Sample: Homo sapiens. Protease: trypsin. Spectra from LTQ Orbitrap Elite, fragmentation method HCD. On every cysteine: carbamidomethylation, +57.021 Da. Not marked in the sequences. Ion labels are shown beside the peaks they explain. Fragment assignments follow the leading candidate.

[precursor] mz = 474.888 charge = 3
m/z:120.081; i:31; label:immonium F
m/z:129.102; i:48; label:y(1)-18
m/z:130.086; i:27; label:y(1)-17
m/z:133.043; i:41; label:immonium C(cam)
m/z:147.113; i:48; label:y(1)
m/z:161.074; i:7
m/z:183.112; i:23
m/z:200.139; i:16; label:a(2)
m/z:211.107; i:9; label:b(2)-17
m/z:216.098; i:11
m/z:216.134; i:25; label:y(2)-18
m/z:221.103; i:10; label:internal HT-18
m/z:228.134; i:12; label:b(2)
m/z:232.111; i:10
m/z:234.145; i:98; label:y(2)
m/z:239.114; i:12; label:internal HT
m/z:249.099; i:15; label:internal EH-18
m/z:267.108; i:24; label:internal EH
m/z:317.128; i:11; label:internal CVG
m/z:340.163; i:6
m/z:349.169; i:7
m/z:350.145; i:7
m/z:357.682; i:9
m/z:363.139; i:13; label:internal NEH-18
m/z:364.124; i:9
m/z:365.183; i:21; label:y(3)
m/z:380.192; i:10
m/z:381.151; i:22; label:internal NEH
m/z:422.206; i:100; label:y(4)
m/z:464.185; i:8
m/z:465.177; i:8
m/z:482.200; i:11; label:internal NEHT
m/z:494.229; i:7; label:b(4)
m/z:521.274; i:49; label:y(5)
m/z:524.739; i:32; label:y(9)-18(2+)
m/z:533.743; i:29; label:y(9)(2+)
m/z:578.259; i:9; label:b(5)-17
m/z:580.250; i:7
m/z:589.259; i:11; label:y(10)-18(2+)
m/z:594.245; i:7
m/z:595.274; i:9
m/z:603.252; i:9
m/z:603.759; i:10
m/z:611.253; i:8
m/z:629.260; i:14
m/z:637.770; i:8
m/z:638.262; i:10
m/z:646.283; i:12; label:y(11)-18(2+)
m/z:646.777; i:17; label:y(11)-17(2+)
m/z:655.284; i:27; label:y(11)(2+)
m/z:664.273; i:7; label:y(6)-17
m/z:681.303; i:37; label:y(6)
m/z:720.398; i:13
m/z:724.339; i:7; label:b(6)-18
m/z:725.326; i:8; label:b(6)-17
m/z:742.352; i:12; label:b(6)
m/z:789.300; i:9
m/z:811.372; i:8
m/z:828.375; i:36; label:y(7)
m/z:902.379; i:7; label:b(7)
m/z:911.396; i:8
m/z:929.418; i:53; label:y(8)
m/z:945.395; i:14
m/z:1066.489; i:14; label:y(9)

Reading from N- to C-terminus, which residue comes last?
Lysine [K].

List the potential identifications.
- LNEHTFCVGMSK | near certain, 99%

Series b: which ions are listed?
b2, b4, b6 and b7.